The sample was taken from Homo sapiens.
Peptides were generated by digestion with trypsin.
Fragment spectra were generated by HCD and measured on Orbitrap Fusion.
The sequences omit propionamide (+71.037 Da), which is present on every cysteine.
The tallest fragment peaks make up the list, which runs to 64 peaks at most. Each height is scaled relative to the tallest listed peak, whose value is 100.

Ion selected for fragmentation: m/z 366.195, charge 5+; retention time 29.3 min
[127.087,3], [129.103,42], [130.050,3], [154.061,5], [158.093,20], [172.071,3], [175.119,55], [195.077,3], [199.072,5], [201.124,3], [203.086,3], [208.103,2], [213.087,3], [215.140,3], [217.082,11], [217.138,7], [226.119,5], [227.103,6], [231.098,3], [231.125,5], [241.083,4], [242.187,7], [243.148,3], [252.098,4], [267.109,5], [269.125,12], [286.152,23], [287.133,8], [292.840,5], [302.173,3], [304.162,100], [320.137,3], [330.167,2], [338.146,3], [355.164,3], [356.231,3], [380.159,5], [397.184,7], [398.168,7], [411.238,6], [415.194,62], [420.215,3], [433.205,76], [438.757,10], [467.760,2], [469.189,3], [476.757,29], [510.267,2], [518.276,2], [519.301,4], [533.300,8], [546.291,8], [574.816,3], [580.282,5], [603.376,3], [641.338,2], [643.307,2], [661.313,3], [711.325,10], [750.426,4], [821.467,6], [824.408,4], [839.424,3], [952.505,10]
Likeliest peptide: LKNKHEAMITDLEER - 98%
Modified residues: none; Molecular formula: C77H131N23O26S; Calculated mass: 1825.9356 Da; Matched intensity: 72%; Backbone bonds with an ion: 11 of 14; Source protein: Myosin-9 (MYH9, P35579); Protein's organism: Homo sapiens; Order taken from the database: L1-K2, K4-E6
Identified fragments:
[127.087,3] <n/a>, [129.103,42] <n/a>, [130.050,3] <n/a>, [154.061,5] <n/a>, [158.093,20] <y_1-NH3>, [172.071,3] <n/a>, [175.119,55] <y_1>, [195.077,3] <n/a>, [199.072,5] <int TD-H2O>, [201.124,3] <n/a>, [203.086,3] <int AM>, [208.103,2] <y_3-H2O^2>, [213.087,3] <n/a>, [215.140,3] <int IT>, [217.082,11] <int TD>, [217.138,7] <n/a>, [226.119,5] <n/a>, [227.103,6] <n/a>, [231.098,3] <n/a>, [231.125,5] <n/a>, [241.083,4] <n/a>, [242.187,7] <b_2>, [243.148,3] <int KN>, [252.098,4] <n/a>, [267.109,5] <int HE>, [269.125,12] <n/a>, [286.152,23] <y_2-H2O>, [287.133,8] <y_2-NH3>, [292.840,5] <n/a>, [302.173,3] <n/a>, [304.162,100] <y_2>, [320.137,3] <int HEA-H2O>, [330.167,2] <int ITD>, [338.146,3] <int HEA>, [355.164,3] <n/a>, [356.231,3] <b_3>, [380.159,5] <n/a>, [397.184,7] <n/a>, [398.168,7] <n/a>, [411.238,6] <b_7^2>, [415.194,62] <y_3-H2O>, [420.215,3] <n/a>, [433.205,76] <y_3>, [438.757,10] <n/a>, [467.760,2] <n/a>, [469.189,3] <int HEAM>, [476.757,29] <b_8^2>, [510.267,2] <n/a>, [518.276,2] <n/a>, [519.301,4] <n/a>, [533.300,8] <b_9^2>, [546.291,8] <y_4>, [574.816,3] <b_10-H2O^2>, [580.282,5] <n/a>, [603.376,3] <b_5-H2O>, [641.338,2] <b_11^2>, [643.307,2] <y_5-H2O>, [661.313,3] <y_5>, [711.325,10] <n/a>, [750.426,4] <b_6>, [821.467,6] <b_7>, [824.408,4] <n/a>, [839.424,3] <n/a>, [952.505,10] <b_8>